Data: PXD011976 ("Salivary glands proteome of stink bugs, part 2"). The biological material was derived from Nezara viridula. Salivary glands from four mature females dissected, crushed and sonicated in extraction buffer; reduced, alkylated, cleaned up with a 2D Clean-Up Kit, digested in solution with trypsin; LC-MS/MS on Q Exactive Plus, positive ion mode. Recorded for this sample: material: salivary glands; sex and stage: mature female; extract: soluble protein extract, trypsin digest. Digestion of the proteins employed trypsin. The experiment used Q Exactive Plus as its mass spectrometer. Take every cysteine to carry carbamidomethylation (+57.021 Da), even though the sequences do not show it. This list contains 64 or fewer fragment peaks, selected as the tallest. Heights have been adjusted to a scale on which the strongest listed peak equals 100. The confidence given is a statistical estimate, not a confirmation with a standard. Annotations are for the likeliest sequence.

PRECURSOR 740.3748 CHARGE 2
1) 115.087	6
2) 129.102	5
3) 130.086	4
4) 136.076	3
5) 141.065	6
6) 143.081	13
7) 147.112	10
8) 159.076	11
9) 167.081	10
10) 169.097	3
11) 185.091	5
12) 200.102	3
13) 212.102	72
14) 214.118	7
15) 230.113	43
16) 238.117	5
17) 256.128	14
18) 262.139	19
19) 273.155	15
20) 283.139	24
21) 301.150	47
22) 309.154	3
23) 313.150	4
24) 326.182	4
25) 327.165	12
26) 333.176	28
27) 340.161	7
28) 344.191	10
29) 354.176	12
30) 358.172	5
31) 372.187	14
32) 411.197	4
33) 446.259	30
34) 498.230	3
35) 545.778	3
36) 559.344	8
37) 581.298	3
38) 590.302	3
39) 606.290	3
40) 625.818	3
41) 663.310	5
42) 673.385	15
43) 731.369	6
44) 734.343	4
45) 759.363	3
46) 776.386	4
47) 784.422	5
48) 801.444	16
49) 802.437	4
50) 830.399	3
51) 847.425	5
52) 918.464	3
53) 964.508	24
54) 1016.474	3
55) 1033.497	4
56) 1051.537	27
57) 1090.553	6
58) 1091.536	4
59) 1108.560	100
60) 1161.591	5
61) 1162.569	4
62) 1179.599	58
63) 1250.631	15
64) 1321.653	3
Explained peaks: y10 at 1108.56; b3-H2O at 212.10; y11 at 1179.60; b4 at 301.15; b3 at 230.11; y4 at 446.26; y3 at 333.18; y9 at 1051.54; y8 at 964.51; b4-H2O at 283.14; y2 at 262.14; y7 at 801.44; y12 at 1250.63; y6 at 673.39; a4 at 273.16; b5 at 372.19; internal AA at 143.08; b5-H2O at 354.18; b2 at 159.08; y1 at 147.11; a5 at 344.19; y5 at 559.34; internal AAA at 214.12; internal AA-CO at 115.09; y10-H2O at 1090.55; b2-H2O at 141.07; p-H2O 2+ at 731.37; y1-H2O at 129.10; y7-NH3 at 784.42; y11-H2O at 1161.59; y1-NH3 at 130.09; y10-NH3 at 1091.54; y11-NH3 at 1162.57; b6-H2O at 411.20; b7-H2O at 498.23; internal AAG at 200.10; y11-H2O 2+ at 581.30; y12 2+ at 625.82; y11 2+ at 590.30; Y immonium at 136.08; y10-H2O 2+ at 545.78; b11-H2O at 1016.47
Possible sequences: {"ASAAAGSYQNILADK": "confident"}
PTMs: none; Chemical formula: C63H102N18O23; Monoisotopic mass: 1478.7365 Da; Precursor mass error: -1.0 ppm; Share of listed intensity explained: 86%; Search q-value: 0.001; Protein's organism: Nezara viridula; Measured neutral mass: 1478.735 Da; Termini: one end was not made by the enzyme; Residues the ladder does not order: A1-S2